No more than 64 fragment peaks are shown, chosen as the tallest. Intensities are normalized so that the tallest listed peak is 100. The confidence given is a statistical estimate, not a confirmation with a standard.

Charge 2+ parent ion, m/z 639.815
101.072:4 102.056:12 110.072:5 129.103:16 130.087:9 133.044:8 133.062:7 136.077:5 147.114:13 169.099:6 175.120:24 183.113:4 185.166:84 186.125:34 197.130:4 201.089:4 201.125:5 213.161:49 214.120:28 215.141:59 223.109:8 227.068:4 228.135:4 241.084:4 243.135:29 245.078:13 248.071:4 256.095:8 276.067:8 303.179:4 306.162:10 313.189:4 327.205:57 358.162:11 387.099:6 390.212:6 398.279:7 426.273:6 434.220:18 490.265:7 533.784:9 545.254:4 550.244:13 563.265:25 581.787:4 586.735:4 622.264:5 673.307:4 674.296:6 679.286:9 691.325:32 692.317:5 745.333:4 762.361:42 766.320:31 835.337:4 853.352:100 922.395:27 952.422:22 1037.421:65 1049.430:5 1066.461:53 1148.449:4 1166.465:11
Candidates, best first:
1. IVNVSSQ(+0.98)C(+57.02)SQR - almost certain
Elemental formula: C50H87N17O20S; Calculated mass: 1277.6034 Da; Matched intensity: 51%; Backbone bonds with an ion: 9 of 10; Organism: Homo sapiens; Measured neutral mass: 1277.615 Da; Order taken from the database: I1-V2
Peak labels:
y7: 853.35
a2: 185.17
b3: 327.21
y9: 1066.46
b2: 213.16
int VN-CO: 186.13
y6: 766.32
int VN: 214.12
y1: 175.12
y8: 952.42
y4: 550.24
y5: 679.29
imm C(cam): 133.04
a4: 398.28
y3: 390.21
b4: 426.27
y9-NH3: 1049.43
y7-H2O: 835.34
imm Q: 101.07
y2: 303.18
int VNV: 313.19
int C(+57.02)S: 248.07

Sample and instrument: The sample was taken from Homo sapiens. The sample: method: Q Exactive, LC-MS/MS. The data were collected using HCD fragmentation.